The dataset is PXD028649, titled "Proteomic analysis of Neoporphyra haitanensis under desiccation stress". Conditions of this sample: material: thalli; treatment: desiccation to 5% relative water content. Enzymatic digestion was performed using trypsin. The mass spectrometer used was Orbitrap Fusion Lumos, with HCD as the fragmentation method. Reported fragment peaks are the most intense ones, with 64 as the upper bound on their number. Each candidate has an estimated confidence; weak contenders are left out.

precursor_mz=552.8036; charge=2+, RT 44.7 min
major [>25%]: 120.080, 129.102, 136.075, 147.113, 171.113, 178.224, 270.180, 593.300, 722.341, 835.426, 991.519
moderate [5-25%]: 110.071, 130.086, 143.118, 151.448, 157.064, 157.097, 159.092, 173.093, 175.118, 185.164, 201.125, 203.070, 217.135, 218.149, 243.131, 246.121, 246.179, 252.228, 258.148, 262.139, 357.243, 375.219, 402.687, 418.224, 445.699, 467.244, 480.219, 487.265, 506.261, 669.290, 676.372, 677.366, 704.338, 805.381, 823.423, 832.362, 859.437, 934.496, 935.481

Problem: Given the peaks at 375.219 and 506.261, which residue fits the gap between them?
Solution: Delta = 131.042; match: methionine (M) (residue mass 131.040).

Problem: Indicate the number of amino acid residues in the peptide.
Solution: The peptide has 10 residues.

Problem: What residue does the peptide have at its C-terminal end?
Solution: K, that is, lysine.

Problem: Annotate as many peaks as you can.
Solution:
y1-H2O	129.102
y1-NH3	130.086
a2	143.118
y1	147.113
int(GV)	157.097
b2	171.113
y2	262.139
b3	270.180
y3	375.219
y4	506.261
y5	593.300
y6-H2O	704.338
y6	722.341
y7	835.426
y8	934.496
y9	991.519

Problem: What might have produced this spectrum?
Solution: IGVIESMLDK
Estimated probability: 0.99